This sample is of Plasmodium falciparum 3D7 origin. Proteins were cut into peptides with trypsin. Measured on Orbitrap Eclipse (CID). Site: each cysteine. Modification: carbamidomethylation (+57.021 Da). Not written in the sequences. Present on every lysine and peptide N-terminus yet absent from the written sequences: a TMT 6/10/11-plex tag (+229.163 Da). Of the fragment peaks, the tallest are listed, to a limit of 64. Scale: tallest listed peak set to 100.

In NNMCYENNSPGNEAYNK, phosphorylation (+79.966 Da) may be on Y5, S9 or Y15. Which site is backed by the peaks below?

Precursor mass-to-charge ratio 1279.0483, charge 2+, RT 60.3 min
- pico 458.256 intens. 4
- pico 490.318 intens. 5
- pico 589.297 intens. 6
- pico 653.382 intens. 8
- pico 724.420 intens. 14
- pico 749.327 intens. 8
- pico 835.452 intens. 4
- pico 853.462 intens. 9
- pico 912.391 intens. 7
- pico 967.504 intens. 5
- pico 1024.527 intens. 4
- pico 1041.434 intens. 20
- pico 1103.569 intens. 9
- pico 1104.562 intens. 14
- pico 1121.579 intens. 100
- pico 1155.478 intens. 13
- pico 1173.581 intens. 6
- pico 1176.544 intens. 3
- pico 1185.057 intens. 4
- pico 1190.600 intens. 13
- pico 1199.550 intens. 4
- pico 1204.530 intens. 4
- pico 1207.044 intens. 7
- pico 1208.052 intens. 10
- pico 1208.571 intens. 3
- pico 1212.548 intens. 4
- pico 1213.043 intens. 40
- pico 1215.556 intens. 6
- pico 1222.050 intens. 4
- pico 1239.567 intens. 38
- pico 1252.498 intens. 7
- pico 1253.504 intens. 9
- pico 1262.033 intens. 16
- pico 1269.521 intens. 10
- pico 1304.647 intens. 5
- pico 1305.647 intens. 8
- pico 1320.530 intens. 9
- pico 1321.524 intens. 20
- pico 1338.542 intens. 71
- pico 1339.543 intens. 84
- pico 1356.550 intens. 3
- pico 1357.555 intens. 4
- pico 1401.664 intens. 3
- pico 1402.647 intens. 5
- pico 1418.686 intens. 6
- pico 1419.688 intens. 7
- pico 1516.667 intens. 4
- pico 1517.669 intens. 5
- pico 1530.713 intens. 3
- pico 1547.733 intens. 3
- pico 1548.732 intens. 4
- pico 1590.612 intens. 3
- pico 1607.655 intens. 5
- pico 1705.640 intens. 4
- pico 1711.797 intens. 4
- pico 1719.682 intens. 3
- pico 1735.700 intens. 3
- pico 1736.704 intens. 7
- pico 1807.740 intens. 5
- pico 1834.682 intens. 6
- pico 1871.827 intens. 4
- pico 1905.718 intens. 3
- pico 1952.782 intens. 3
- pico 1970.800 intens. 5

There is a fit between b5+ at 912.391, b7+ at 1155.478 and b8+ at 1269.521 and S9, and none between b5+ at 912.391, b7+ at 1155.478 and b8+ at 1269.521 and Y5. For y4+ at 724.420, y5+ at 853.462 and y8+ at 1121.579, S9 gives a match and placement on Y15 gives none. The location is S9: NNMCYENNS(+79.97)PGNEAYNK.

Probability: 99%
Peak assignments: 490.318 is y2+ +NK | 653.382 is y3+ +Y | 724.420 is y4+ +A | 853.462 is y5+ +E | 967.504 is y6+ +N | 1024.527 is y7+ +G | 1121.579 is y8+ +P | 1516.667 is y11+ +NNS(+79.97) | 458.256 is b2+ +NN | 589.297 is b3+ +M | 749.327 is b4+ +C | 912.391 is b5+ +Y | 1041.434 is b6+ +E | 1155.478 is b7+ +N | 1269.521 is b8+ +N | 835.452 is y5-H2O+ | 1103.569 is y8-H2O+ | 1104.562 is y8-NH3+ | 1190.600 is y9-H3PO4+ | 1304.647 is y10-H3PO4+ | 1418.686 is y11-H3PO4+ | 1547.733 is y12-H3PO4+ | 1252.498 is b8-NH3+ | 1338.542 is b9-H3PO4+ | 1735.700 is b13-H3PO4+ | 1253.504 is b8-NH3+ M+1 | 1305.647 is y10-H3PO4+ M+1 | 1339.543 is b9-H3PO4+ M+1 | 1419.688 is y11-H3PO4+ M+1 | 1517.669 is y11+ M+1 | 1548.732 is y12-H3PO4+ M+1 | 1736.704 is b13-H3PO4+ M+1